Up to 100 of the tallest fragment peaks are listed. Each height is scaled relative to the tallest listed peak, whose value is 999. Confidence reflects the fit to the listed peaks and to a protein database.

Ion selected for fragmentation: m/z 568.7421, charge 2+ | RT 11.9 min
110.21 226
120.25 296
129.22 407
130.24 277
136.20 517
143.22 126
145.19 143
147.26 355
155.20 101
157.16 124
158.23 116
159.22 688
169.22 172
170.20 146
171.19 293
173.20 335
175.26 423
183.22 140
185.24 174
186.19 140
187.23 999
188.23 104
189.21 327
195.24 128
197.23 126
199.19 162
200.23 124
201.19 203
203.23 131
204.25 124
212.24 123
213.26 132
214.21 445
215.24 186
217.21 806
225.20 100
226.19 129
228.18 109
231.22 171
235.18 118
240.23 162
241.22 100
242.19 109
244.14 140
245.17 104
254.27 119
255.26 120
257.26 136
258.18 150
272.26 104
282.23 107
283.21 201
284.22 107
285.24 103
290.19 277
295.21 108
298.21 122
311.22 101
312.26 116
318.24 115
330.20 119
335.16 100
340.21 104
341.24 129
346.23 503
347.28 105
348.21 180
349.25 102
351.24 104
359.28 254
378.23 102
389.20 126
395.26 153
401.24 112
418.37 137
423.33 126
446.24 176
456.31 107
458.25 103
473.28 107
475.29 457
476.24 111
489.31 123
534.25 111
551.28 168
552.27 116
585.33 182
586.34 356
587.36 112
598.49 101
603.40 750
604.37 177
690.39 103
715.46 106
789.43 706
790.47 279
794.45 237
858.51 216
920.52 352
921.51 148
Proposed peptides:
1. TDMWQEGNR (high)
Mods: none
Molecular formula: C46H69N15O17S
Calculated mass: 1135.4717 Da
Share of listed intensity explained: 33%
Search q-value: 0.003
Source protein: Peroxisomal multifunctional enzyme type 2 (LOC409986, A0A7M7H4U4)
Residues: 564-572
Taxon: Apis mellifera
Residues whose order the peaks leave open: T1-D2, G7-N8
Ion assignments: 217.21 (b2), 603.40 (y5), 789.43 (y6), 159.22 (immonium W), 346.23 (y3), 475.29 (y4), 175.26 (y1), 920.52 (y7), 189.21 (a2), 790.47 (y6 M+1), 585.33 (y5-H2O), 348.21 (b3), 604.37 (y5 M+1), 199.19 (b2-H2O), 921.51 (y7 M+1), 157.16 (y1-H2O), 330.20 (b3-H2O), 476.24 (y4 M+1), 534.25 (b4), 272.26 (y2-NH3), 458.25 (y4-NH3)

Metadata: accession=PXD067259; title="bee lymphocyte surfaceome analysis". The sample material stems from Apis mellifera. Sample conditions: material: hemocytes; extract: cell-surface tryptic shaving peptides. Proteins were digested with trypsin. Recorded with HCD fragmentation (instrument: Orbitrap Exploris 240). Fragment masses are of low resolution, good to about 0.5 m/z.